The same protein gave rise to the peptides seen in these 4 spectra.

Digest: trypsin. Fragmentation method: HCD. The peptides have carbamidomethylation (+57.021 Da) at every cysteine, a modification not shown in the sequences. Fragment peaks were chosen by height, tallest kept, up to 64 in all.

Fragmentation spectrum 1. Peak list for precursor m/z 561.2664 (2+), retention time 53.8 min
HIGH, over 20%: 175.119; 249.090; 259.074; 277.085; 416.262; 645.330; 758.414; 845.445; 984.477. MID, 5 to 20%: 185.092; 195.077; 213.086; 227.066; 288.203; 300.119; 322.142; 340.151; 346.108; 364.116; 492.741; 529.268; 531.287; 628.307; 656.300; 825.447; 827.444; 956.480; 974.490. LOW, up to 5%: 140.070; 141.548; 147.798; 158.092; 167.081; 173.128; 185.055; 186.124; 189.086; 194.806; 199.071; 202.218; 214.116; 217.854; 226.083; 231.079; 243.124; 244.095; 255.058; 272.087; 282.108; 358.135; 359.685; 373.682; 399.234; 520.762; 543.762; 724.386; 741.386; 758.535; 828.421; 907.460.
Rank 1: M[+15.9949]ESINDQIR
Posterior probability: 99%
Ion assignments: 175.119 = y1 +R; 288.203 = y2 +I; 416.262 = y3 +Q; 531.287 = y4 +D; 645.330 = y5 +N; 758.414 = y6 +I; 845.445 = y7 +S; 974.490 = y8 +E; 277.085 = b2 +M[+15.9949]E; 364.116 = b3 +S; 158.092 = y1-NH3; 399.234 = y3-NH3; 628.307 = y5-NH3; 741.386 = y6-NH3; 828.421 = y7-NH3; 956.480 = y8-H2O; 213.086 = b2-CH4SO; 259.074 = b2-H2O; 300.119 = b3-CH4SO; 346.108 = b3-H2O; 249.090 = a2; 529.268 = parent-CH4SO++; 244.095 = int(DQ); 358.135 = int(NDQ)

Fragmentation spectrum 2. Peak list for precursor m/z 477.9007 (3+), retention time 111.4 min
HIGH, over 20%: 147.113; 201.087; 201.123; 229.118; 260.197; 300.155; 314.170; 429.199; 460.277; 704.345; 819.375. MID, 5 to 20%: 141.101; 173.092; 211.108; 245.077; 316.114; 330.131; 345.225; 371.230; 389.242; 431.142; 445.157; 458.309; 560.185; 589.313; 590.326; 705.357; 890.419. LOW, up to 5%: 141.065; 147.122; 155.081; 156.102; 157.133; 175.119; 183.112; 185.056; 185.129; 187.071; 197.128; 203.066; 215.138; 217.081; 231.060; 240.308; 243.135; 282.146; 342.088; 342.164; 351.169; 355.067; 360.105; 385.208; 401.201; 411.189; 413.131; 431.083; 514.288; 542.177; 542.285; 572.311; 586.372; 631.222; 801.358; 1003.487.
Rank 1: DIAELADDEAEIK
Posterior probability: 99%
Ion assignments: 147.113 = y1 +K; 260.197 = y2 +I; 389.242 = y3 +E; 460.277 = y4 +A; 589.313 = y5 +E; 704.345 = y6 +D; 819.375 = y7 +D; 890.419 = y8 +A; 1003.487 = y9 +L; 229.118 = b2 +DI; 300.155 = b3 +A; 429.199 = b4 +E; 542.285 = b5 +L; 371.230 = y3-H2O; 801.358 = y7-H2O; 211.108 = b2-H2O; 282.146 = b3-H2O; 411.189 = b4-H2O; 201.123 = a2; 401.201 = a4; 514.288 = a5; 157.133 = int(IA-CO); 173.092 = int(AE-CO); 185.129 = int(IA); 187.071 = int(AD); 201.087 = int(AE); 203.066 = int(DD-CO); 215.138 = int(EL-CO); 217.081 = int(DE-CO); 231.060 = int(DD); 243.135 = int(EL); 245.077 = int(DE); 314.170 = int(IAE); 316.114 = int(DEA); 330.131 = int(EAE); 360.105 = int(DDE); 385.208 = int(AELA); 431.142 = int(ADDE); 445.157 = int(DEAE)

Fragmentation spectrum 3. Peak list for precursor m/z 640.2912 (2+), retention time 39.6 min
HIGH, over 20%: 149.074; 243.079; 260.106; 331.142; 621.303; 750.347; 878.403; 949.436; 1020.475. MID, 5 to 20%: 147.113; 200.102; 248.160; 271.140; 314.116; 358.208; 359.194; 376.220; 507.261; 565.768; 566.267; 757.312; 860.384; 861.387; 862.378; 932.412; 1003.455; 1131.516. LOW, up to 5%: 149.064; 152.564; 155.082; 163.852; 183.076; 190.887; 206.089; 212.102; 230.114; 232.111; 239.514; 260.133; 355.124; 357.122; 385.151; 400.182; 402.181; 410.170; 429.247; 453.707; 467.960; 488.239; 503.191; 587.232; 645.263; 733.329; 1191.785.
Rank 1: MQAAQENMQTK
Posterior probability: 99%
Ion assignments: 147.113 = y1 +K; 248.160 = y2 +T; 376.220 = y3 +Q; 507.261 = y4 +M; 621.303 = y5 +N; 750.347 = y6 +E; 878.403 = y7 +Q; 949.436 = y8 +A; 1020.475 = y9 +A; 260.106 = b2 +MQ; 331.142 = b3 +A; 402.181 = b4 +A; 358.208 = y3-H2O; 359.194 = y3-NH3; 860.384 = y7-H2O; 861.387 = y7-NH3; 932.412 = y8-NH3; 1003.455 = y9-NH3; 1131.516 = y10-NH3; 565.768 = y10-H2O++; 243.079 = b2-NH3; 314.116 = b3-NH3; 385.151 = b4-NH3; 232.111 = a2; 200.102 = int(QA); 212.102 = int(QT-H2O); 230.114 = int(QT); 271.140 = int(QAA); 400.182 = int(AAQE); 503.191 = int(QENM); 566.267 = y10-H2O++ isotope

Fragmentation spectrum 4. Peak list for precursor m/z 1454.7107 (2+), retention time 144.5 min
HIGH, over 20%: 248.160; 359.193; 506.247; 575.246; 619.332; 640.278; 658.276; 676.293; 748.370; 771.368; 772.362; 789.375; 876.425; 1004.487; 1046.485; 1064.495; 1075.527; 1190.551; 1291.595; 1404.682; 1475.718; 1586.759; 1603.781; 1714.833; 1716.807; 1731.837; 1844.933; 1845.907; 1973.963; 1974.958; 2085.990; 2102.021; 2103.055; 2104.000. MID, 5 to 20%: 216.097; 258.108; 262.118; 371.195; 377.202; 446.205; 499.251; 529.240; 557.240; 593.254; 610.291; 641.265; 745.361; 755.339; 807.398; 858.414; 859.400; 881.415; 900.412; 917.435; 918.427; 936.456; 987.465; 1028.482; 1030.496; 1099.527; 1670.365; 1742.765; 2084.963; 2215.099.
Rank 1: ETFNTTIQELQQALTDAQQELEETK
Posterior probability: 99%
Ion assignments: 248.160 = y2 +TK; 377.202 = y3 +E; 506.247 = y4 +E; 619.332 = y5 +L; 748.370 = y6 +E; 876.425 = y7 +Q; 1004.487 = y8 +Q; 1075.527 = y9 +A; 1190.551 = y10 +D; 1291.595 = y11 +T; 1404.682 = y12 +L; 1475.718 = y13 +A; 1603.781 = y14 +Q; 1731.837 = y15 +Q; 1844.933 = y16 +L; 1973.963 = y17 +E; 2102.021 = y18 +Q; 2215.099 = y19 +I; 593.254 = b5; 807.398 = b7 +TI; 1064.495 = b9 +QE; 359.193 = y3-H2O; 858.414 = y7-H2O; 859.400 = y7-NH3; 987.465 = y8-NH3; 1586.759 = y14-NH3; 575.246 = b5-H2O; 676.293 = b6-H2O; 789.375 = b7-H2O; 917.435 = b8-H2O; 918.427 = b8-NH3; 1046.485 = b9-H2O; 216.097 = int(NT); 258.108 = int(QE); 262.118 = int(FN); 371.195 = int(IQE); 499.251 = int(QELQ); 1974.958 = y17 isotope

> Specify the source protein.
Chromosome partition protein Smc (B9G79_17490, A0A1Z3NCN8, Bdellovibrio bacteriovorus).

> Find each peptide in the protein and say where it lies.
DIAELADDEAEIK (147-159), ETFNTTIQELQQALTDAQQELEETK (160-184), MESINDQIR (305-313), MQAAQENMQTK (362-372).

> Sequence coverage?
58 of 463 amino acid residues (13%).